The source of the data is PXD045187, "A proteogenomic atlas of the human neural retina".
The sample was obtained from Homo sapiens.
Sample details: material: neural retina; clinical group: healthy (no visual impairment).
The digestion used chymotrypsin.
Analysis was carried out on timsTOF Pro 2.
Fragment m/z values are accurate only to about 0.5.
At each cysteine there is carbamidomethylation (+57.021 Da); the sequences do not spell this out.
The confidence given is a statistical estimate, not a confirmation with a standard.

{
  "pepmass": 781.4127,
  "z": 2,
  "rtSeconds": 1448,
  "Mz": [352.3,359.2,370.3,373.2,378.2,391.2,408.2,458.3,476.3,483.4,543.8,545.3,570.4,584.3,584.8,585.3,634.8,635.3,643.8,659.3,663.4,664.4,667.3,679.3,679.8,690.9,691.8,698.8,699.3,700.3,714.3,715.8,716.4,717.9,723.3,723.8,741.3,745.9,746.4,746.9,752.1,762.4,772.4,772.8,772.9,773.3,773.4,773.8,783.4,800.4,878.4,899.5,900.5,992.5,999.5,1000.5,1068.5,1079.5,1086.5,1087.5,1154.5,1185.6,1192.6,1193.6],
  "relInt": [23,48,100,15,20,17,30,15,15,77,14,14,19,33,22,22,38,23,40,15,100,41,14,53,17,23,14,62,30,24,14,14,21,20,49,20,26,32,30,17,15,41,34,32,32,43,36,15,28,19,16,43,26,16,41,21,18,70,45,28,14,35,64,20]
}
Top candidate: AGKILSDDVPIRDY
Conf.: 0.99
PTMs: none
Calculated mass: 1560.8148 Da
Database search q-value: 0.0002
Taxon: Homo sapiens
Stretches of unproven order: G2-I4, P10-D13
Identified fragments: b4-H2O at 352.3, b4 at 370.3, b5 at 483.4, b6 at 570.4, y5 at 663.4, y5 13C at 664.4, b7-H2O at 667.3, b13++ at 690.9, y13++ at 745.9, y6 at 762.4, precursor-H2O++ at 772.4, b8-NH3 at 783.4, b8 at 800.4, b9 at 899.5, b9 13C at 900.5, y8 at 992.5, y9 at 1079.5, y10 at 1192.6, y10 13C at 1193.6